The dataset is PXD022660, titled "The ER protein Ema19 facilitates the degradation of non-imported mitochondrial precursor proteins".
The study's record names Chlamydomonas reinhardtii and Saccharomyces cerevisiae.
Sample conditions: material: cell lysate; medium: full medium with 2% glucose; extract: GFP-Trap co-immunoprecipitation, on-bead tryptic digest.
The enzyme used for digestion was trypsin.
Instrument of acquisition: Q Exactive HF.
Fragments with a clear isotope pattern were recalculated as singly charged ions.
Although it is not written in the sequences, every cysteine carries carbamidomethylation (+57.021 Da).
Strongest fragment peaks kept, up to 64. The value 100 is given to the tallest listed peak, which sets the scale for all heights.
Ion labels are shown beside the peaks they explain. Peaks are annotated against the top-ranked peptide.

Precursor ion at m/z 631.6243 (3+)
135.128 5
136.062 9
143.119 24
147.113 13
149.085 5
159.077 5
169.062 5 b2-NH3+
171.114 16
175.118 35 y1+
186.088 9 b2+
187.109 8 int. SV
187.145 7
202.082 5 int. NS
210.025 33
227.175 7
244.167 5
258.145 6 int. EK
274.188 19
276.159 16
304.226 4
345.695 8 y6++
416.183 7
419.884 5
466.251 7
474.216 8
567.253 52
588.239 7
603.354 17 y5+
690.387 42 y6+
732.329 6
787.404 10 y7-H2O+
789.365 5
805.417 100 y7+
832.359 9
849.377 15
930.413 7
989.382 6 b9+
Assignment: ANEKDDDNSVDSSNVKR - 90%
Modifications: none; Molecular formula: C73H121N25O34; Mass error: +0.2 ppm; Explained intensity: 46%; Bonds covered: 6 of 16; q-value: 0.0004; From protein: Pre-mRNA-splicing factor 6 (PRP6, P19735); Protein positions: 86-102; Precursor neutral mass: 1891.851 Da